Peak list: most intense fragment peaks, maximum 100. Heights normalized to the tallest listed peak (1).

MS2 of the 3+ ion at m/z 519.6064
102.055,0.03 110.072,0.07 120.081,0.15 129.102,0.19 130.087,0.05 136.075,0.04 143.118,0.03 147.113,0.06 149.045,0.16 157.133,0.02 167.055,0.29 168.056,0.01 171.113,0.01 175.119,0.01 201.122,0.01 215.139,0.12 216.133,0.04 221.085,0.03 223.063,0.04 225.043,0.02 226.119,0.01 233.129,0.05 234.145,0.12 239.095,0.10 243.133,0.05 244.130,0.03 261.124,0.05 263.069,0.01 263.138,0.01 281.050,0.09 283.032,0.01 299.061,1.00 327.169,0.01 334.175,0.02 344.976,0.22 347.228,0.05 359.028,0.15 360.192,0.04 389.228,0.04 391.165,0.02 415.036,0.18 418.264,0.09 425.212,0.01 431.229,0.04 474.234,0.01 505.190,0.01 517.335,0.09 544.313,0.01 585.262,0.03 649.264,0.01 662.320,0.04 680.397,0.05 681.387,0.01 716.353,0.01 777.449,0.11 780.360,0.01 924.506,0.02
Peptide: LEM[Oxidation]DKFPYVALSK, confident
Monoisotopic mass: 1555.7956 Da | Cleavages seen: 10 of 12 | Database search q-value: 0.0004 | Observed mass: 1555.797 Da
Fragment annotation: 102.055 (E immonium) | 120.081 (F immonium) | 129.102 (y1-H2O) | 130.087 (y1-NH3) | 136.075 (Y immonium) | 147.113 (y1) | 201.122 (y4-NH3²⁺) | 215.139 (a2) | 216.133 (y2-H2O) | 234.145 (y2) | 243.133 (b2) | 334.175 (int. YVA) | 347.228 (y3) | 360.192 (int. PYV) | 389.228 (y7²⁺) | 391.165 (int. M[Oxidation]DK) | 418.264 (y4) | 431.229 (int. PYVA) | 505.190 (b4) | 517.335 (y5) | 544.313 (int. PYVAL) | 680.397 (y6) | 777.449 (y7) | 780.360 (b6) | 924.506 (y8)

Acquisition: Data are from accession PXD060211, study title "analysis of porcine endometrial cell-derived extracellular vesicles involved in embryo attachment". The sample was taken from Sus scrofa domesticus. Sample details: strain: primary endometrial cells; material: extracellular vesicles from cell culture medium; medium: DMEM without fetal bovine serum. Proteolytic enzyme: trypsin. The mass spectrometer used for acquisition was Q Exactive.